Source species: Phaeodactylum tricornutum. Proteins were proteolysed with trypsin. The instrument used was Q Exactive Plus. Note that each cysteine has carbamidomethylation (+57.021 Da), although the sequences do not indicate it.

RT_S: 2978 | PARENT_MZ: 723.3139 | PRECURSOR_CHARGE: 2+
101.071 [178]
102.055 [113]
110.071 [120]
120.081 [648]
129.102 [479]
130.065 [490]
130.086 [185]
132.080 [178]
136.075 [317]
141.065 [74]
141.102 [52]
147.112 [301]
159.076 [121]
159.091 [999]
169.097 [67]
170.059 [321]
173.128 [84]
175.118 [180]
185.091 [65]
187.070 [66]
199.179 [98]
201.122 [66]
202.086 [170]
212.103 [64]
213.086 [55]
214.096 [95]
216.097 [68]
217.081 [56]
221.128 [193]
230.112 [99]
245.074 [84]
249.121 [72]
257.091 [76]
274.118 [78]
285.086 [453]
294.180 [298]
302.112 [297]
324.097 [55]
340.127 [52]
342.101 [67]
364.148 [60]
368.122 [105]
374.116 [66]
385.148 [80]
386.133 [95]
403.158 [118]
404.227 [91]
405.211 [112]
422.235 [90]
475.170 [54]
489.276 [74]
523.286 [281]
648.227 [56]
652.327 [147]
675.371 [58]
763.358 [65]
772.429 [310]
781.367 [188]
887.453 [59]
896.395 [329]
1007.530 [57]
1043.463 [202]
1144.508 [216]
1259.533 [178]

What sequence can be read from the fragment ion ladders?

Converting the precursor at m/z 723.3139 (2+) to neutral mass gives 1444.613 Da.

y ladder, read from the C-terminal end, beginning with water plus a proton (19.018):
y1 147.112: +128.094 = K
y2 294.180: +147.068 = F
y3 422.235: +128.055 = Q
y4 523.286: +101.051 = T
y5 652.327: +129.041 = E
y6 781.367: +129.040 = E
y7 896.395: +115.028 = D
y8 1043.463: +147.068 = F
y9 1144.508: +101.045 = T
y10 1259.533: +115.025 = D
Final y -> MH+: 186.09 = W

b ladder, read from the N-terminal end, beginning with a proton (1.007):
b2 302.112: +301.105 = a gap that fits D + W (order open)
b3 403.158: +101.046 = T

The matched peptide is WDTFDEETQFK, calculated mass 1444.615 Da.

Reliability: 0.99
Annotation: y1 +K (147.11); y2 +F (294.18); y3 +Q (422.24); y4 +T (523.29); y5 +E (652.33); y6 +E (781.37); y7 +D (896.40); y8 +F (1043.46); y9 +T (1144.51); y10 +D (1259.53); b2 +WD (302.11); b3 +T (403.16); y1-H2O (129.10); y1-NH3 (130.09); y3-H2O (404.23); y3-NH3 (405.21); y6-H2O (763.36); b3-H2O (385.15); a2 (274.12); internal-TQ-H2O (212.10); internal-DT (217.08); internal-TF-CO (221.13); internal-TQ (230.11); internal-DE (245.07); internal-TF (249.12); internal-DTF (364.15); internal-DEE (374.12); imm. Q (101.07); imm. E (102.06); imm. F (120.08); imm. W (159.09)